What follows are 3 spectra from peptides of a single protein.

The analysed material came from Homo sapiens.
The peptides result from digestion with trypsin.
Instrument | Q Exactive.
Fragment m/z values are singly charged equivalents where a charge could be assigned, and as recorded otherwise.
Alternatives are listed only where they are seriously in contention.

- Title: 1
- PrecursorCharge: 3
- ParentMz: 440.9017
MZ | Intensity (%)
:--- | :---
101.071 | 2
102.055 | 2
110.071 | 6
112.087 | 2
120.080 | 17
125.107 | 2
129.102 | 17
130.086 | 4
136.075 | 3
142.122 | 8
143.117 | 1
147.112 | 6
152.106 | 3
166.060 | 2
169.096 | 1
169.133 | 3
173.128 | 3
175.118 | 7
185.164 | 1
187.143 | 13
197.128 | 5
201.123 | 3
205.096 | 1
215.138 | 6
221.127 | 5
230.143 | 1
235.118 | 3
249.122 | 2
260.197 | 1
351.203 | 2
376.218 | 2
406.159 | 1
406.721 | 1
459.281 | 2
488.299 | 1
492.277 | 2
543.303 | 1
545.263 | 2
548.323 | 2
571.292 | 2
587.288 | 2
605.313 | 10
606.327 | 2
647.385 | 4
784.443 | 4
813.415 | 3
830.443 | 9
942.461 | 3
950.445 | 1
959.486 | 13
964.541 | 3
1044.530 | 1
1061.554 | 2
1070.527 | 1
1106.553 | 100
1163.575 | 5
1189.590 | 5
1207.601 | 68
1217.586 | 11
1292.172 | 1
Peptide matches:
* LTFEELERQR [99%]
Annotation: {"175.12": "y1", "459.28": "y3", "230.14": "y3++", "351.20": "y5++", "830.44": "y6", "959.49": "y7", "1106.55": "y8", "1207.60": "y9", "215.14": "b2", "571.29": "y4-NH3", "813.42": "y6-NH3", "406.72": "y6-H2O++", "942.46": "y7-NH3", "545.26": "y8-NH3++", "1189.59": "y9-H2O", "197.13": "b2-H2O", "187.14": "a2", "221.13": "int. TF-CO", "249.12": "int. TF", "406.16": "int. FEE", "101.07": "immonium Q", "102.06": "immonium E", "112.09": "immonium R-NH3", "120.08": "immonium F"}

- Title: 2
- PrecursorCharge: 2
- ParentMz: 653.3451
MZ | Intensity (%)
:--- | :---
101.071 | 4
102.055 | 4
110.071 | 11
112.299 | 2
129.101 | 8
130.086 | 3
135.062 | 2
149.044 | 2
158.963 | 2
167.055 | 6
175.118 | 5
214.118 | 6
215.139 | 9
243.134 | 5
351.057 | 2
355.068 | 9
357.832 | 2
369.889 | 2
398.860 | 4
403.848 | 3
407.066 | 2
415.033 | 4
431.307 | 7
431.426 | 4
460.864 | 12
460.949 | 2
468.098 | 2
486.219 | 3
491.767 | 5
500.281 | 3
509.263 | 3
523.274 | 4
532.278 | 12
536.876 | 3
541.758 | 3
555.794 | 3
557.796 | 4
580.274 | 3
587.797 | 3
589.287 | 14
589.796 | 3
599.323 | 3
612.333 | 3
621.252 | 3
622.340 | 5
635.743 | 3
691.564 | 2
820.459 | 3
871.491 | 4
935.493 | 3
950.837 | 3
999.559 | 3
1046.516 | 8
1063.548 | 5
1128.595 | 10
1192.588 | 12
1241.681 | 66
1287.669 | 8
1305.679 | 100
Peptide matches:
* IEQDM[+15.9949]LEKRK [99%]
Annotation: {"431.31": "y3", "820.46": "y6", "935.49": "y7", "1063.55": "y8", "532.28": "y8++", "1192.59": "y9", "243.13": "b2", "486.22": "b4", "129.10": "y1-H2O", "130.09": "y1-NH3", "871.49": "y7-CH4SO", "999.56": "y8-CH4SO", "1046.52": "y8-NH3", "500.28": "y8-CH4SO++", "523.27": "y8-H2O++", "1128.60": "y9-CH4SO", "587.80": "y9-H2O++", "215.14": "a2", "1305.68": "p", "101.07": "immonium Q", "102.06": "immonium E"}

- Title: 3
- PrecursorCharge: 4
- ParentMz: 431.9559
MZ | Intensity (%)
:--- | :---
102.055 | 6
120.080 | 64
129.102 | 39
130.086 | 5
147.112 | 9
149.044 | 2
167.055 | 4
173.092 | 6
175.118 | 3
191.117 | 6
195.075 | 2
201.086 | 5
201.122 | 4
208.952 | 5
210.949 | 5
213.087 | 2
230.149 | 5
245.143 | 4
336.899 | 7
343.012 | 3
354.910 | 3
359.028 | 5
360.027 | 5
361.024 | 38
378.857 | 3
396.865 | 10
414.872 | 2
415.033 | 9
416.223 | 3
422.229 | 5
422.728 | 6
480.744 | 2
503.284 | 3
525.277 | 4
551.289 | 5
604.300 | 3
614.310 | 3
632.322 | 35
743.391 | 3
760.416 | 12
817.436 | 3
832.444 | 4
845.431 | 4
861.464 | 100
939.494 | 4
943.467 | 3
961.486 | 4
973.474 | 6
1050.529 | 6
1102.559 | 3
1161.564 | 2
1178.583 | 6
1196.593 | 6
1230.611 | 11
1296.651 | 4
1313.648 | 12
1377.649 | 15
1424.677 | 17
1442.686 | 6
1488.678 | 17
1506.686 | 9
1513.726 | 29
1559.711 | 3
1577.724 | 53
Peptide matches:
* FAEM[+15.9949]EKQRQEEQR [99%]
Annotation: {"175.12": "y1", "973.47": "y7", "551.29": "y8++", "1230.61": "y9", "1377.65": "y10", "1506.69": "y11", "1577.72": "y12", "1313.65": "y10-CH4SO", "1442.69": "y11-CH4SO", "1488.68": "y11-H2O", "1513.73": "y12-CH4SO", "1559.71": "y12-H2O", "191.12": "a2", "102.06": "immonium E", "120.08": "immonium F"}

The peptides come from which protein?
Nexilin (NEXN, Q0ZGT2).

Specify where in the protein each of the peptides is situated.
FAEMEKQRQEEQR (106-118), IEQDMLEKRK (129-138), LTFEELERQR (249-258).

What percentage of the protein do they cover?
They cover 5% of the protein, 33 of its 675 residues.